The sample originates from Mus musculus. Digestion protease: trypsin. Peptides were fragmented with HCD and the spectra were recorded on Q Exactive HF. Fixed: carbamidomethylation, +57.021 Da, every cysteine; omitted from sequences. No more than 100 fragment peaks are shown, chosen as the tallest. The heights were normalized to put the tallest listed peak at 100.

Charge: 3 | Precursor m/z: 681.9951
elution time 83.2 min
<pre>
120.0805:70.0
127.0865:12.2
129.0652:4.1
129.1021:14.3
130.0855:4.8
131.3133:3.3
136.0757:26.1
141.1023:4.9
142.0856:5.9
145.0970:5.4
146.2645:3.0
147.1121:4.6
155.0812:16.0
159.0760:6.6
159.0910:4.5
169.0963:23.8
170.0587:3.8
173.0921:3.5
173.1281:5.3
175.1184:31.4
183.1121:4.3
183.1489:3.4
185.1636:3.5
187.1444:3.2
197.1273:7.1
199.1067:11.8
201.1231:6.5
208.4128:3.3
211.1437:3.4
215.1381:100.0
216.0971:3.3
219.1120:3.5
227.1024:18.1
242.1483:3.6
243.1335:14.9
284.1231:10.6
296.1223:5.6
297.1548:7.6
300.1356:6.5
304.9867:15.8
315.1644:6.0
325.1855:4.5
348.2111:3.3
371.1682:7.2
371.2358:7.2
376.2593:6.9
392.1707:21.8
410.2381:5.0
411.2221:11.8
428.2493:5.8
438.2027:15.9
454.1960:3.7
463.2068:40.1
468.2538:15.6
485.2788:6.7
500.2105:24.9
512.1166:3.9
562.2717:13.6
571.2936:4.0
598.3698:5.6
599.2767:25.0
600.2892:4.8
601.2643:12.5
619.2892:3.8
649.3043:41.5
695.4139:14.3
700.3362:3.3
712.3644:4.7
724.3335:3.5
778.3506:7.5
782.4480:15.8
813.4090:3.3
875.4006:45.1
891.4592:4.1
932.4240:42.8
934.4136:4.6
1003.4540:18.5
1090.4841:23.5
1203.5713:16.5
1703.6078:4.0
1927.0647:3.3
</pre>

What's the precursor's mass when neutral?
By the relation M = (m/z − 1.00728) × 3, M is 2042.963 Da.

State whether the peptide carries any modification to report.
Yes, this peptide has acetylation on the N-terminus.

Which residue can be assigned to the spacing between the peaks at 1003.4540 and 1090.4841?
The distance between the peaks is 87.0301, which fits the residue mass of serine (S), 87.0320.

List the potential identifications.
1. [+42.0106]-VTPAMAEVLSAGPESVAGCR, probability 99%

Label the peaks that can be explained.
175.12,y1
392.17,y3
463.21,y4
562.27,y5
649.30,y6
778.35,y7
875.40,y8
438.20,y8^2
932.42,y9
1003.45,y10
1090.48,y11
1203.57,y12
142.09,b1
243.13,b2
411.22,b4
724.33,b7-H2O
215.14,a2
127.09,internal GP-CO
129.07,internal AG
141.10,internal PA-CO
155.08,internal GP
159.08,internal SA
169.10,internal PA
173.13,internal LS-CO
183.11,internal LS-H2O
199.11,internal TP
201.12,internal LS
216.10,internal SAG
227.10,internal PE
284.12,internal GPE
300.14,internal PAM
315.16,internal SVAG

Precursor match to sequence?
The calculated m/z equals 681.9994; accordingly, the error equals -6.4 ppm.